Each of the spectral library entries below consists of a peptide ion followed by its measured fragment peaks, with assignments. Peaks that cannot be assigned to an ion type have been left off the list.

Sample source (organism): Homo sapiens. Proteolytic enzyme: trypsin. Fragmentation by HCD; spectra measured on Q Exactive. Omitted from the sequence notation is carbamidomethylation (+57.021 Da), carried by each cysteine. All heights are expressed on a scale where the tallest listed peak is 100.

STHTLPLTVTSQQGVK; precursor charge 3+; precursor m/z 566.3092
1. mz 747.395, i 100, label y7
2. mz 646.350, i 52, label y6
3. mz 522.264, i 41, label b5-H2O
4. mz 540.275, i 31, label b5
5. mz 130.086, i 26, label y1-NH3
6. mz 833.447, i 24, label b8-H2O
7. mz 409.180, i 23, label b4-H2O
8. mz 147.112, i 23, label y1
9. mz 173.127, i 22, label int TV-CO
10. mz 427.189, i 21, label b4
11. mz 846.469, i 21, label y8
12. mz 201.122, i 18, label int TV
13. mz 303.201, i 17, label y3
14. mz 319.168, i 15, label b6(2+)
15. mz 414.231, i 12, label y4-NH3
16. mz 183.148, i 12, label int LP-CO
17. mz 239.112, i 11, label int TH
18. mz 211.143, i 10, label int LP
19. mz 750.412, i 10, label b7
20. mz 851.456, i 10, label b8
21. mz 285.155, i 9, label int QGV
22. mz 542.291, i 9, label y5-NH3
23. mz 559.319, i 9, label y5
24. mz 417.228, i 8, label b8-H2O(2+)
25. mz 637.329, i 7, label b6
26. mz 512.278, i 5, label a5
27. mz 730.377, i 4, label y7-NH3
28. mz 619.318, i 4, label b6-H2O
Assignment confidence: confident, 99%